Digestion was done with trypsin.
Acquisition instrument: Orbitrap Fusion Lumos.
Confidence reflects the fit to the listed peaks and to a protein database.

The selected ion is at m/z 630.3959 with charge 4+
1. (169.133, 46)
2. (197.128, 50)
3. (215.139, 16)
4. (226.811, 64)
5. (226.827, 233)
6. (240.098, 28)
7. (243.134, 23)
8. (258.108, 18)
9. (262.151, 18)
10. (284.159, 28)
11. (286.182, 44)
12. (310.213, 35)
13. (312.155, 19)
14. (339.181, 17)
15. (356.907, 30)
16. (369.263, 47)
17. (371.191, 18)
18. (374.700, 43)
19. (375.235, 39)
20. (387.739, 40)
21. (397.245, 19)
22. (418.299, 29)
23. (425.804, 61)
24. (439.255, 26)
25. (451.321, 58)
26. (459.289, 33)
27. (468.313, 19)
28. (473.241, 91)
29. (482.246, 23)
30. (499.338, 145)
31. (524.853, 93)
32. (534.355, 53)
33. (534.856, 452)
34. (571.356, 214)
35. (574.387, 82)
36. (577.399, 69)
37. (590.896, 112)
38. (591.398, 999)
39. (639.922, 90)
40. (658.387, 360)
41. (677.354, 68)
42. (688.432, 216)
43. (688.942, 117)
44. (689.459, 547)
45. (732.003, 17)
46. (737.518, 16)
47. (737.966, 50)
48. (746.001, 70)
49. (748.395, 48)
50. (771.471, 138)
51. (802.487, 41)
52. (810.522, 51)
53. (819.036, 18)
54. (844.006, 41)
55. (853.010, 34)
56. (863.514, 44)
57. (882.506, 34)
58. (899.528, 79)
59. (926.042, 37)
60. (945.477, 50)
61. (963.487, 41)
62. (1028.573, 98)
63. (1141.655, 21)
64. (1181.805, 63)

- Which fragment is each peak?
  591.40 b5++; 689.46 b7++; 534.86 b4++; 658.39 y6; 571.36 y5; 499.34 b3++; 771.47 y7; 1028.57 y9; 639.92 b6++; 899.53 y8; 746.00 b8++; 425.80 b2++; 810.52 b9++; 197.13 int. PV; 369.26 b1++; 169.13 int. PV-CO; 286.18 y5++; 375.24 y3; 310.21 int. LPV; 882.51 y8-NH3; 240.10 int. EQ-H2O; 284.16 int. SPV; 439.26 int. PVIE; 243.13 int. IE; 1141.66 y10; 397.25 int. ISPV; 262.15 y2; 371.19 int. IEQ; 258.11 int. EQ; 215.14 int. IE-CO; 737.52 b1

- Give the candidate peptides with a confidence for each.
  (tmtpro)-K(tmtpro)IFALPVIEQISPVLSR (very high)

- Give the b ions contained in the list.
  b1, b2, b3, b4, b5, b6, b7, b8 and b9.

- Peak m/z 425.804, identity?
  What appears at m/z 425.804 is b2++, namely the first 2 residues (KI), charge 2+.

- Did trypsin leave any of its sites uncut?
  The enzyme failed to cut after K1, giving a count of 1.